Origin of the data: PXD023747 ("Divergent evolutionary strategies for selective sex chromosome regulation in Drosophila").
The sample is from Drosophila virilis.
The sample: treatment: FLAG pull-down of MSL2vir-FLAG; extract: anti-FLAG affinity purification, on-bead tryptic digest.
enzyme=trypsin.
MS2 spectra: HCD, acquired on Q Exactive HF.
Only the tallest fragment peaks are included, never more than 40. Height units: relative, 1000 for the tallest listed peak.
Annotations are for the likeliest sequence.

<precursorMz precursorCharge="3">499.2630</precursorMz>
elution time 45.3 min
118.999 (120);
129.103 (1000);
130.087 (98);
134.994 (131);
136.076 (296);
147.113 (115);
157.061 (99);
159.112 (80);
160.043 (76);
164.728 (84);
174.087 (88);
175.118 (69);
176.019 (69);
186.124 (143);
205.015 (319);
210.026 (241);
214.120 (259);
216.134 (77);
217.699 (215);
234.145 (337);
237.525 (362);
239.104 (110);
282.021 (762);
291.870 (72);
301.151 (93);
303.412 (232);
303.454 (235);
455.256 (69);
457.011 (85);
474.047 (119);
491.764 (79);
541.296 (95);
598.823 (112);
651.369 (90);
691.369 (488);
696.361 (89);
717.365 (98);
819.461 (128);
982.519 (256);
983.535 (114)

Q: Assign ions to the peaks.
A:
147.113  y1 +K
234.145  y2 +S
691.369  y6
819.461  y7 +K
982.519  y8 +Y
491.764  y8^2
541.296  y9^2 +V
301.151  b3 +NSV
129.103  y1-18
130.087  y1-17
216.134  y2-18
174.087  a2
136.076  imm Y

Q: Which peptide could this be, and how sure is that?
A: NSVNVYKNETLSK (0.98)

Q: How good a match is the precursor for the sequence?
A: Referenced to the computed m/z of 499.2632, the error is -0.4 ppm.